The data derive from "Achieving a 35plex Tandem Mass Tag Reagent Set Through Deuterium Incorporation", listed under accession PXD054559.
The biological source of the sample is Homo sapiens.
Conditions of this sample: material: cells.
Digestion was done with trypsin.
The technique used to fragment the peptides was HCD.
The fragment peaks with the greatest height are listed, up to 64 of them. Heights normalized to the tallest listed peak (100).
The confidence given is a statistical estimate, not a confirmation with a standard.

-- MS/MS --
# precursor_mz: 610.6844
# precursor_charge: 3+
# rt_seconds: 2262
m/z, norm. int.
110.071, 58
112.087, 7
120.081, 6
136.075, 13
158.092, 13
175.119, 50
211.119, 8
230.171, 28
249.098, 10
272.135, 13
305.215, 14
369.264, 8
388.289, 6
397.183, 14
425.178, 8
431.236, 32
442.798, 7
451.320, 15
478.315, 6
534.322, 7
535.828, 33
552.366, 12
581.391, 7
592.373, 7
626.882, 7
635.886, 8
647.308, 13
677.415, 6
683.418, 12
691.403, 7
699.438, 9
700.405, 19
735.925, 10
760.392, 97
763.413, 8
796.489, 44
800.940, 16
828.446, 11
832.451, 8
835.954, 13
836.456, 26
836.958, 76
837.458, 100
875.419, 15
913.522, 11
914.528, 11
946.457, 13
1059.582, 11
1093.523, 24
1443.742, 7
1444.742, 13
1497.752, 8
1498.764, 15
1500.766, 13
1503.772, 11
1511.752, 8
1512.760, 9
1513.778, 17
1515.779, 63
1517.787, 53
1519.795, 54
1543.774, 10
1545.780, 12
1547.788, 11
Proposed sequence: (tmtpro)-K(tmtpro)FADLSEAANR
ID confidence: 0.99
Modifications: a TMTpro tag on the N-terminus and a TMTpro tag on K1 | Chemical formula: C68[13C]14H134N18[15N]4O24 | Calculated mass: 1829.0292 Da | Intensity explained: 32% | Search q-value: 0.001 | Protein's organism: Homo sapiens | Neutral mass: 1829.031 Da | Specificity: one end was not made by the enzyme | Order not fixed by the main ion series: A9-N10
Fragment assignments:
m/z 112.09: Imm-R-NH3
m/z 120.08: Imm-F
m/z 158.09: y1-NH3
m/z 175.12: y1
m/z 272.14: y2-NH3
m/z 305.22: whole tag
m/z 369.26: b1(2+)
m/z 431.24: y4
m/z 442.80: b2(2+)
m/z 478.32: b3(2+)
m/z 535.83: b4(2+)
m/z 592.37: b5(2+)
m/z 626.88: b6-H2O(2+)
m/z 635.89: b6(2+)
m/z 647.31: y6
m/z 691.40: b7-H2O(2+)
m/z 700.41: b7(2+)
m/z 735.93: b8(2+)
m/z 760.39: y7
m/z 875.42: y8
m/z 946.46: y9
m/z 1093.52: y10